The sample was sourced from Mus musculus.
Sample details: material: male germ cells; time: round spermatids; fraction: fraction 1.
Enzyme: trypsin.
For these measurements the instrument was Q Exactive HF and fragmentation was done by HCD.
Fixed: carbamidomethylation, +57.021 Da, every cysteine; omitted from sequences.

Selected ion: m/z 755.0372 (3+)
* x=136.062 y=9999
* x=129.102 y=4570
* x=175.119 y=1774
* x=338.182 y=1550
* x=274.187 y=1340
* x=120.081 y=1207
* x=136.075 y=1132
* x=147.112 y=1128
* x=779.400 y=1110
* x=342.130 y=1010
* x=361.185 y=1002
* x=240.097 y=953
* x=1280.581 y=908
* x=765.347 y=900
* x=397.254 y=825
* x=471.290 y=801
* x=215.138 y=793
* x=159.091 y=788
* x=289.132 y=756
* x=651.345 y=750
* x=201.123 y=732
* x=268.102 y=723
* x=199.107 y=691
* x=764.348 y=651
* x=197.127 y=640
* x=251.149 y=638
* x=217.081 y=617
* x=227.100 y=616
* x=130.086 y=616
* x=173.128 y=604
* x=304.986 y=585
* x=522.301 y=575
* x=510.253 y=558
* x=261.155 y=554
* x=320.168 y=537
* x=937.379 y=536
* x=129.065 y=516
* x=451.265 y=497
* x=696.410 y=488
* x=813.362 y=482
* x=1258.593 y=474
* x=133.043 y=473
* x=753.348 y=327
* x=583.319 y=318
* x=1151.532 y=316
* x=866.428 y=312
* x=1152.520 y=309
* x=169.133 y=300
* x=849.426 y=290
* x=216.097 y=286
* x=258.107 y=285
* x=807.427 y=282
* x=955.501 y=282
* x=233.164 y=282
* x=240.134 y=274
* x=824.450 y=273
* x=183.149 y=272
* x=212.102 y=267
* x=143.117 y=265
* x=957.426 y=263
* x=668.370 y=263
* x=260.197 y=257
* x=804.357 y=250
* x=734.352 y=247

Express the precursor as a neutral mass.
2262.090 Da = 3 × (m/z − 1.00728).

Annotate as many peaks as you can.
  129.102 y1-H2O
  130.086 y1-NH3
  147.112 y1
  173.128 a2
  201.123 b2
  260.197 y2
  320.168 b3-H2O
  338.182 b3
  342.130 int(PED)
  397.254 y3
  451.265 b4
  522.301 b5
  583.319 y5
  651.345 b6
  696.410 y6
  734.352 y13-NH3++
  779.400 b7
  807.427 y7-NH3
  824.450 y7
  955.501 y8
  1258.593 y11

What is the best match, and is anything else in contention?
SIHLAEQPEDSTMQLADHIK
Assignment confidence: 0.99

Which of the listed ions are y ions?
y1, y2, y3, y5, y6, y7, y8 and y11.